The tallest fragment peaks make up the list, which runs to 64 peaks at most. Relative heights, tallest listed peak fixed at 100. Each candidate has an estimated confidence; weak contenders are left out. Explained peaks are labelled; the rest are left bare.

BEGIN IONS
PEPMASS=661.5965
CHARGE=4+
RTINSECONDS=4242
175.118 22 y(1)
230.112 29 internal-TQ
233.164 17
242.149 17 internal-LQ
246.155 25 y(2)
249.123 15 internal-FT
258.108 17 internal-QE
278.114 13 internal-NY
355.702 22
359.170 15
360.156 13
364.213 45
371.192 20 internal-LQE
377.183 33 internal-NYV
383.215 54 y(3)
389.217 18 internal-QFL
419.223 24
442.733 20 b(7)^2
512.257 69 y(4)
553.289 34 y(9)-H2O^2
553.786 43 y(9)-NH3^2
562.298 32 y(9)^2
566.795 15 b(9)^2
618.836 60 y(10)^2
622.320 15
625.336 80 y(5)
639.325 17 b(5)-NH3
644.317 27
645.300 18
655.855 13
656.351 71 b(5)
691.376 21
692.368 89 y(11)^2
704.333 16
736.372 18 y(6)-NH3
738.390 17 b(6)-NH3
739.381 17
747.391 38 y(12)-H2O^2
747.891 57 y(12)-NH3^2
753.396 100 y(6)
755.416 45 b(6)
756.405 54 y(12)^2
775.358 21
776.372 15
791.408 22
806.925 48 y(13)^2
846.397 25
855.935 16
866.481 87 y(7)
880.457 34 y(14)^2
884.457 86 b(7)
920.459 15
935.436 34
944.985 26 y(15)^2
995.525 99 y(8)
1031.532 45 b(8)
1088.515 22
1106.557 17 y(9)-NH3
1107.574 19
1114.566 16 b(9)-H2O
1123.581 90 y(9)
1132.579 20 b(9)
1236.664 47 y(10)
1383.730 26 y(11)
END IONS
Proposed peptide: KHLNYVEFTQFLQELQLEHAR
Match confidence: 99%
Not ruled out: -
Mass error: -1.4 ppm
Matched intensity: 80%
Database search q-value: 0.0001
Taxon: Mus musculus
Precursor neutral mass: 2642.357 Da
Order not fixed by the main ion series: K1-Y5

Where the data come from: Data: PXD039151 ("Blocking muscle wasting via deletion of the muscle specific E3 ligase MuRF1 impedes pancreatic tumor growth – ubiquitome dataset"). The sample was taken from Mus musculus. Sample details: material: tibialis anterior muscle (pooled); extract: diGly (K-ε-GG) ubiquitin remnant peptide enrichment. Digestion protease: trypsin. Acquisition: HCD on Orbitrap Fusion Lumos.